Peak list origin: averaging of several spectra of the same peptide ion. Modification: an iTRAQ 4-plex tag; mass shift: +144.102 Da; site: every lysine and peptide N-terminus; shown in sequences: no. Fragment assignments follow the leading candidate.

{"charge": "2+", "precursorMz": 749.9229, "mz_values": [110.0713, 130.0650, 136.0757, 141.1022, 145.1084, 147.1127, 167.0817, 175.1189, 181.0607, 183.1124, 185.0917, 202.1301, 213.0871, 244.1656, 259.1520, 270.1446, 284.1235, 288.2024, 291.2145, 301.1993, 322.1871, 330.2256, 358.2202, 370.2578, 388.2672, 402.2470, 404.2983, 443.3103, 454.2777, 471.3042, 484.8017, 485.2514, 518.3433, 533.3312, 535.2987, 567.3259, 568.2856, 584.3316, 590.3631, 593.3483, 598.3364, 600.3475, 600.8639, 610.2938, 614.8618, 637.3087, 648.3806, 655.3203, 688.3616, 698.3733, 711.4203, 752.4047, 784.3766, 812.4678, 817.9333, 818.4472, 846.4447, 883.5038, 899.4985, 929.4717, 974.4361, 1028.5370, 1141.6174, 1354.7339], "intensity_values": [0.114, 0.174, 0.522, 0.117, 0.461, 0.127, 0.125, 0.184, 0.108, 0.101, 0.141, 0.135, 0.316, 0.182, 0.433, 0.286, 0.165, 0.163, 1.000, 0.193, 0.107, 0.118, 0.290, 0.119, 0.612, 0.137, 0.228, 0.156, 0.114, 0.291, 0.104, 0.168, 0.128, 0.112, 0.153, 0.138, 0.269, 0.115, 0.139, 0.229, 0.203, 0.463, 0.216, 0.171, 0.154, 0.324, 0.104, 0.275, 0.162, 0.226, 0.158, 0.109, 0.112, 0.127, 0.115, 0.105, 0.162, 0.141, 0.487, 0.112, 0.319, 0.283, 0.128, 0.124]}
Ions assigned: Y immonium (136.0757); intact tag (145.1084); y1+ (175.1189); b1+ (259.1520); y2+ (322.1871); a2+ (330.2256); b2+ (358.2202); a3+ (443.3103); b3-NH3+ (454.2777); b3+ (471.3042); y3+ (485.2514); y4+ (598.3364); b4+ (600.3475); y5+ (711.4203); y6+ (812.4678); b7-H2O+ (883.5038); y7+ (899.4985); y8+ (1028.5370); y9+ (1141.6174)
First choice: NVLESTLLYFR - secure, 99%
Modified residues: only the fixed ones
Elemental formula: C67[13C]3H111N16[15N]O19
Cleavages seen: 10 of 10

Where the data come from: Species: Plasmodium falciparum. Tandem mass spectra were obtained by HCD.